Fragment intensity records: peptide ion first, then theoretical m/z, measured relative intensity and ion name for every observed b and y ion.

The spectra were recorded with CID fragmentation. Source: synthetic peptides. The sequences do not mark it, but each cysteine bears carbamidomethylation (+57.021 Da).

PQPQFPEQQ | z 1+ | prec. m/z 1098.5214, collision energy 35
501.2303 24 y4
598.2984 17 b5
648.2988 18 y5
824.3937 4 b7
873.4101 100 y7
952.4523 16 b8

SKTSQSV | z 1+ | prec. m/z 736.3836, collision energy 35
216.1343 22 b2
317.1819 29 b3
333.1768 28 y3
404.2140 66 b4
420.2089 23 y4
521.2566 45 y5
532.2725 100 b5
619.3046 93 b6
649.3515 17 y6

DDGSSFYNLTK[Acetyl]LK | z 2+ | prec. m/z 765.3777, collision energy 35
260.1969 11 y2
288.0826 3 b3
375.1147 10 b4
430.3024 37 y3
462.1467 2 b5
531.3501 59 y4
534.8080 4 y8 2+
578.3240 1 y9 2+
609.2151 16 b6
621.8401 11 y10 2+
644.4341 25 y5
650.3508 20 y11 2+
692.3250 14 b12 2+
707.8643 14 y12 2+
758.4771 63 y6
772.2784 2 b7
886.3214 9 b8
921.5404 100 y7
999.4054 25 b9
1068.6088 51 y8
1100.4531 13 b10
1155.6409 55 y9
1242.6729 6 y10
1270.5586 14 b11
1299.6943 4 y11
1383.6427 22 b12

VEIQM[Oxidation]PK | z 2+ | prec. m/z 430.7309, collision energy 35
229.1183 52 b2
244.1656 3 y2
316.6754 4 y5 2+
342.2024 7 b3
381.1967 1 y6 2+
391.2010 7 y3
470.2609 2 b4
519.2595 20 y4
617.2963 3 b5
632.3436 100 y5
761.3862 7 y6

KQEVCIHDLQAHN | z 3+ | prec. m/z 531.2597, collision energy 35
235.1113 21 y4 2+
243.1396 3 b4 2+
257.1608 5 b2
270.1197 10 y2
323.1549 2 b5 2+
341.1568 8 y3
386.2034 11 b3
417.6963 15 y7 2+
448.2263 39 b7 2+
469.2154 10 y4
474.2383 9 y8 2+
485.2718 7 b4
505.7398 27 b8 2+
554.2537 13 y9 2+
562.2819 10 b9 2+
582.2994 18 y5
603.7878 24 y10 2+
626.3112 20 b10 2+
645.3025 8 b5
661.8297 53 b11 2+
668.3091 49 y11 2+
697.3264 37 y6
730.3592 47 b12 2+
732.3384 100 y12 2+
758.3865 14 b6
834.3853 17 y7
947.4694 3 y8
1107.5000 4 y9
1123.5564 2 b9
1206.5684 1 y10